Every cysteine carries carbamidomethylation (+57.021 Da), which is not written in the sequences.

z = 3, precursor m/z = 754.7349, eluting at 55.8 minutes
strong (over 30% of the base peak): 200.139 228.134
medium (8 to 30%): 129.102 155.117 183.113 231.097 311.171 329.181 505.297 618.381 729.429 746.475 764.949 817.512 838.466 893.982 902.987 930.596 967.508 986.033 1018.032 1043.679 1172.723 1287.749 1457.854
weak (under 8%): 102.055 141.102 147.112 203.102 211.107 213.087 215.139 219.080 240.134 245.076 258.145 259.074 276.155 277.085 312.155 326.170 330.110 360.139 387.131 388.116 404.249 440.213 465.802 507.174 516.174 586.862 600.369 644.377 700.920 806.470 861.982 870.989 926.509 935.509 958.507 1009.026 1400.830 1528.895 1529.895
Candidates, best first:
  NLTEEM(ox)AGLDEIIAKLTKEK [99%]
Chemical formula: C97H168N24O35S; Theoretical neutral mass: 2261.1825 Da; Precursor error: +0.2 ppm; Share of listed intensity explained: 90%; Measured neutral mass: 2261.183 Da; Stretches of unproven order: N1-L2
Assignments: 102.06 imm(E) | 129.10 y1-H2O | 147.11 y1 | 200.14 a2 | 203.10 int. TE-CO | 211.11 b2-NH3 | 213.09 int. TE-H2O | 215.14 int. LT | 219.08 int. M(ox)A | 228.13 b2 | 231.10 int. TE | 245.08 int. DE | 258.15 y2-H2O | 259.07 int. EM(ox)-H2O | 276.16 y2 | 277.09 int. EM(ox) | 311.17 b3-H2O | 312.16 b3-NH3 | 329.18 b3 | 360.14 int. TEE | 404.25 y3 | 440.21 b4-H2O | 465.80 y8++ | 505.30 y4 | 507.17 int. TEEM(ox) | 586.86 y10++ | 600.37 y5-H2O | 618.38 y5 | 644.38 y11++ | 700.92 y12++ | 729.43 y13++ | 746.48 y6 | 764.95 y14++ | 806.47 y15-CH4SO++ | 817.51 y7 | 838.47 y15++ | 870.99 y16-CH4SO++ | 893.98 y16-H2O++ | 902.99 y16++ | 930.60 y8 | 935.51 y17-CH4SO++ | 958.51 y17-H2O++ | 967.51 y17++ | 986.03 y18-CH4SO++ | 1009.03 y18-H2O++ | 1018.03 y18++ | 1043.68 y9 | 1172.72 y10 | 1287.75 y11 | 1400.83 y12 | 1457.85 y13 | 1528.90 y14 | 1529.90 y14 13C

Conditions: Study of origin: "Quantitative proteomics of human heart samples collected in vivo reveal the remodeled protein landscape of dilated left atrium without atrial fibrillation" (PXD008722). Species of origin: Homo sapiens. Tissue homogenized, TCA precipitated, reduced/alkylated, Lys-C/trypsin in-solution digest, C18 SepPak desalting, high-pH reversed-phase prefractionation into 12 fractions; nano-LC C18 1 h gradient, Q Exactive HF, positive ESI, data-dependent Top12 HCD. Sample details: material: right atrium biopsy; clinical group: mitral valve regurgitation; fraction: 3. The digesting enzyme was trypsin. Precursor fragmentation: HCD.